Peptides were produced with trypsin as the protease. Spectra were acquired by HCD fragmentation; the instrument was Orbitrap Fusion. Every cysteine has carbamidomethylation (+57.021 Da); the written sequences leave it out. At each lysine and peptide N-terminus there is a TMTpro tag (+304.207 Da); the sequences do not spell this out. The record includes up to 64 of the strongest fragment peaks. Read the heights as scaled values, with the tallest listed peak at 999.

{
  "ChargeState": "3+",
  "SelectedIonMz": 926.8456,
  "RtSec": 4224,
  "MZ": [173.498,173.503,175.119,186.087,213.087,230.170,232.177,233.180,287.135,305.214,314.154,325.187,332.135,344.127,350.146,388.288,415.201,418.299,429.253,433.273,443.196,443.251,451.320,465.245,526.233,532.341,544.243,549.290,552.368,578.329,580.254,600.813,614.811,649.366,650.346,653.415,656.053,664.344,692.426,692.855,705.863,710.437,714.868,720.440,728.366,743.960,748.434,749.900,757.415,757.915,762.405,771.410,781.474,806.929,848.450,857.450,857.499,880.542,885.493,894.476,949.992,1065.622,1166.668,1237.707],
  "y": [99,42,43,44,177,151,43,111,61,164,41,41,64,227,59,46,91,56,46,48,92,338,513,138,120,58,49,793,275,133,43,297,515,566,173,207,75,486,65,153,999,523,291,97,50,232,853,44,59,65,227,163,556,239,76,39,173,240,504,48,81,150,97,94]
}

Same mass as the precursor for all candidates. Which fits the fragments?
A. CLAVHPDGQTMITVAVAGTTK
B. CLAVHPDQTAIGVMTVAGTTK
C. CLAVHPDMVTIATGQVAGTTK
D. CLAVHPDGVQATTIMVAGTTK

Pick C, CLAVHPDMVTIATGQVAGTTK.

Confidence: high
Fragment ions: 186.087 int GQ | 213.087 int PD | 287.135 int TGQ | 305.214 cleaved tag | 344.127 int PDM | 350.146 int HPD | 443.196 int PDMV | 443.251 b5(2+) | 451.320 y1 | 465.245 b1 | 544.243 int PDMVT | 549.290 b7(2+) | 552.368 y2 | 578.329 b2 | 614.811 b8(2+) | 649.366 b3 | 653.415 y3 | 664.344 b9(2+) | 692.426 y4-H2O | 705.863 b10-H2O(2+) | 710.437 y4 | 714.868 b10(2+) | 720.440 a4 | 748.434 b4 | 762.405 b11-H2O(2+) | 771.410 b11(2+) | 781.474 y5 | 806.929 b12(2+) | 848.450 b13-H2O(2+) | 857.450 b13(2+) | 857.499 a5 | 880.542 y6 | 885.493 b5 | 949.992 b15(2+) | 1065.622 y8 | 1166.668 y9 | 1237.707 y10